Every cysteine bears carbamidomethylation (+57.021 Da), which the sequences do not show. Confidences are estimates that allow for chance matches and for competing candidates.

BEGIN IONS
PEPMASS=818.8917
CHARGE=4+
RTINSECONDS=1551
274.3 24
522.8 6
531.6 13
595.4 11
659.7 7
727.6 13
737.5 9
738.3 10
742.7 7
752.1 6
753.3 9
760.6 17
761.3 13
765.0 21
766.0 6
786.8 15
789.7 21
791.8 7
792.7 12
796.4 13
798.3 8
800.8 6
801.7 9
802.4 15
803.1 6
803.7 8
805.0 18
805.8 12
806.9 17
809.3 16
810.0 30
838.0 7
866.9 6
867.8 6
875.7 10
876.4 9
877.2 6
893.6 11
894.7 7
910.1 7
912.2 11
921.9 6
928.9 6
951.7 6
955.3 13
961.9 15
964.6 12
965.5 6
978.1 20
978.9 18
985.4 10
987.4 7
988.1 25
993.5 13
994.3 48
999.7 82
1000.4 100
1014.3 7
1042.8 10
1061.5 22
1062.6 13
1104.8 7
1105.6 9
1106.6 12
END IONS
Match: unassigned
Measured neutral mass: 3271.538 Da

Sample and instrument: In terms of species, the sample is from Homo sapiens. Conditions of this sample: strain: HEK293T; material: Flag-immunopurified G6PD from cells; genotype: G6PD site-specific acetyl-lysine K89; extract: in-gel trypsin digest of G6PD band. Protease used: trypsin. Note that the data were acquired on LTQ Orbitrap with CID fragmentation. Fragment tolerance: 0.5 m/z.